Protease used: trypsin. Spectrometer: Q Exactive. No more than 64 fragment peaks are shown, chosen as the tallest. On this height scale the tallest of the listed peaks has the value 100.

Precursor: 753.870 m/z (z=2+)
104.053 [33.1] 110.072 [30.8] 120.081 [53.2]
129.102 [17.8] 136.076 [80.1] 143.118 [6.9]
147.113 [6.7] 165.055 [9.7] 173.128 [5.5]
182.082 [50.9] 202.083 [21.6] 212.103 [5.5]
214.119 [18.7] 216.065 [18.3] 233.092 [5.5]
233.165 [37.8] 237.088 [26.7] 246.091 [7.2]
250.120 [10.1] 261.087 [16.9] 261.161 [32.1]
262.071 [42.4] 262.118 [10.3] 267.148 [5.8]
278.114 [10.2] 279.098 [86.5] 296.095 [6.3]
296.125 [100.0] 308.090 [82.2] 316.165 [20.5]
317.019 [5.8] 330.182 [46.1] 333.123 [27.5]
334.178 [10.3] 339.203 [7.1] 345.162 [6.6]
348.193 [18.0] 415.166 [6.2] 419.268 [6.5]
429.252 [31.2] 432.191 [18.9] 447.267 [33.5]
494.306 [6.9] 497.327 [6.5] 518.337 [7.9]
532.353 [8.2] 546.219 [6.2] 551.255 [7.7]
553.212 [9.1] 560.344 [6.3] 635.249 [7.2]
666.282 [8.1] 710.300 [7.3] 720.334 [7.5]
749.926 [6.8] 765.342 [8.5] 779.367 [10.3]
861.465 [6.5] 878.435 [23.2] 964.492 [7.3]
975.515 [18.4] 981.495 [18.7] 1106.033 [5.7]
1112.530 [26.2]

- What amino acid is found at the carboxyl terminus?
  Tyrosine, written Y.

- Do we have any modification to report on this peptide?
  No, none.

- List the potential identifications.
  IFSVLGYSNMVNY
Confidence: 0.99
Could also be: none found

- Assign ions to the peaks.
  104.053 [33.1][imm(M)] 110.072 [30.8][n/a] 120.081 [53.2][imm(F)]
129.102 [17.8][n/a] 136.076 [80.1][imm(Y)] 143.118 [6.9][n/a]
147.113 [6.7][n/a] 165.055 [9.7][n/a] 173.128 [5.5][n/a]
182.082 [50.9][y1] 202.083 [21.6][internal SN] 212.103 [5.5][n/a]
214.119 [18.7][internal VN] 216.065 [18.3][n/a] 233.092 [5.5][n/a]
233.165 [37.8][a2] 237.088 [26.7][n/a] 246.091 [7.2][internal NM]
250.120 [10.1][n/a] 261.087 [16.9][n/a] 261.161 [32.1][b2]
262.071 [42.4][n/a] 262.118 [10.3][n/a] 267.148 [5.8][n/a]
278.114 [10.2][y2-H2O] 279.098 [86.5][y2-NH3] 296.095 [6.3][n/a]
296.125 [100.0][y2] 308.090 [82.2][n/a] 316.165 [20.5][internal FSV-H2O]
317.019 [5.8][n/a] 330.182 [46.1][b3-H2O] 333.123 [27.5][internal SNM]
334.178 [10.3][internal FSV] 339.203 [7.1][n/a] 345.162 [6.6][internal NMV]
348.193 [18.0][b3] 415.166 [6.2][n/a] 419.268 [6.5][a4]
429.252 [31.2][b4-H2O] 432.191 [18.9][internal SNMV] 447.267 [33.5][b4]
494.306 [6.9][n/a] 497.327 [6.5][n/a] 518.337 [7.9][n/a]
532.353 [8.2][a5] 546.219 [6.2][n/a] 551.255 [7.7][n/a]
553.212 [9.1][n/a] 560.344 [6.3][b5] 635.249 [7.2][n/a]
666.282 [8.1][n/a] 710.300 [7.3][n/a] 720.334 [7.5][n/a]
749.926 [6.8][n/a] 765.342 [8.5][n/a] 779.367 [10.3][n/a]
861.465 [6.5][n/a] 878.435 [23.2][n/a] 964.492 [7.3][b9-NH3]
975.515 [18.4][n/a] 981.495 [18.7][b9] 1106.033 [5.7][n/a]
1112.530 [26.2][b10]

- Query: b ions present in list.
  b2, b3, b4, b5, b9 and b10.